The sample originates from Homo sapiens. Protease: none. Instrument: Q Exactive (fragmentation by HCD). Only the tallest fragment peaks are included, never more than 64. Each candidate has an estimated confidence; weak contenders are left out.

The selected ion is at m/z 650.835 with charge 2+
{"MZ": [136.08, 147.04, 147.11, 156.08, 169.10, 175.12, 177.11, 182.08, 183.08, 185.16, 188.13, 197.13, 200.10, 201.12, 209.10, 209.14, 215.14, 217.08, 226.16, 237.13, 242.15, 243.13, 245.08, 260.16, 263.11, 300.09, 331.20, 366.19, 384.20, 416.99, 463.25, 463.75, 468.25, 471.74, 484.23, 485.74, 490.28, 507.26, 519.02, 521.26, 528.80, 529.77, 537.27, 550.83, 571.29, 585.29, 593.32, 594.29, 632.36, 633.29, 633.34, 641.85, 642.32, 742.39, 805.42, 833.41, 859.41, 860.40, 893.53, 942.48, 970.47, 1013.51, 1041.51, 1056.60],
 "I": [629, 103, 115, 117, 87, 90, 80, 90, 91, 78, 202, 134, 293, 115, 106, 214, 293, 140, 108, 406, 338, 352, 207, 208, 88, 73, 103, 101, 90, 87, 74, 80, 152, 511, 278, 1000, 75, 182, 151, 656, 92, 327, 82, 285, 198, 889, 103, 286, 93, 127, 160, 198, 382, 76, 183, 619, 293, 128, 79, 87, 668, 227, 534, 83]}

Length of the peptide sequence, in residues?
11 amino acid residues.

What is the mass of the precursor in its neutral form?
(m/z − 1.00728) × 2 = 1299.655 Da.

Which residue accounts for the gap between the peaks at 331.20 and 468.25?
The gap amounts to 137.05; the matching residue is histidine (H) at residue mass 137.06.

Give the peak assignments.
m/z 136.08: imm Y
m/z 200.10: int AQ
m/z 209.10: int HA
m/z 217.08: a2
m/z 242.15: y2-H2O
m/z 243.13: y2-NH3
m/z 245.08: b2
m/z 260.16: y2
m/z 331.20: y3
m/z 468.25: y4
m/z 485.74: b8(2+)
m/z 521.26: b9(2+)
m/z 528.80: y9(2+)
m/z 585.29: b10(2+)
m/z 593.32: y10(2+)
m/z 642.32: precursor-NH3(2+)
m/z 805.42: a7
m/z 833.41: b7
m/z 893.53: y8
m/z 942.48: a8
m/z 970.47: b8
m/z 1013.51: a9
m/z 1041.51: b9
m/z 1056.60: y9

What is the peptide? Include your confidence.
* DEYVRGLHAQL (confident, 99%)